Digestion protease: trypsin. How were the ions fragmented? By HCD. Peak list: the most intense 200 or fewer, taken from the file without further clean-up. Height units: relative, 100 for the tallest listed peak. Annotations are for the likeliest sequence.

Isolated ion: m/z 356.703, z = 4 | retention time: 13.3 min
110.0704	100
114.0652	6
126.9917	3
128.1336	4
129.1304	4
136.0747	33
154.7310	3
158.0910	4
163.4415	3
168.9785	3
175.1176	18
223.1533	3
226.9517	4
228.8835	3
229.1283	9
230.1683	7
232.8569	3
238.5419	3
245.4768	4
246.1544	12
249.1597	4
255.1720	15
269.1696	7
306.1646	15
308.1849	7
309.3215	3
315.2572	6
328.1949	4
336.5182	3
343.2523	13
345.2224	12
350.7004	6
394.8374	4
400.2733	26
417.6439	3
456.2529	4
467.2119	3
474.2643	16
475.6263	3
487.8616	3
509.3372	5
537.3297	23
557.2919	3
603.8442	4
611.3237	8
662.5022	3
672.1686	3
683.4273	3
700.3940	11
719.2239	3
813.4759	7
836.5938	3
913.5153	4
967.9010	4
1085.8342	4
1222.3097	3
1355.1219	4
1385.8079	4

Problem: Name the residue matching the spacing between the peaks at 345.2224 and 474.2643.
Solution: The two peaks differ by 129.0419; this matches glutamate (E), residue mass 129.0426.

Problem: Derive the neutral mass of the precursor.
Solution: M = (m/z − 1.00728) × 4 = 1422.783 Da.

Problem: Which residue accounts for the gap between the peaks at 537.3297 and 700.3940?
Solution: The interval measures 163.0643 and matches tyrosine (Y), residue mass 163.0633.

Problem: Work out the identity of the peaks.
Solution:
175.1176,y1 +R
246.1544,y2 +A
345.2224,y3 +V
474.2643,y4 +E
611.3237,y5 +H
306.1646,y5^2+
343.2523,b1 +(+229.16)-L
400.2733,b2 +G
537.3297,b3 +H
269.1696,b3^2+
700.3940,b4 +Y
350.7004,b4^2+
813.4759,b5 +L
158.0910,y1-NH3
229.1283,y2-NH3
328.1949,y3-NH3
456.2529,y4-H2O
315.2572,a1
509.3372,a3
110.0704,imm(H)
136.0747,imm(Y)
230.1683,intact tag
128.1336,reporter ion
129.1304,reporter ion

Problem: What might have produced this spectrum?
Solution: (+229.16)-LGHYLHEVAR
Assignment confidence: 0.99
Competing matches: -

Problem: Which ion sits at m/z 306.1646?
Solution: You are looking at y5^2+ at m/z 306.1646, which corresponds to the last 5 residues (HEVAR), charge 2+.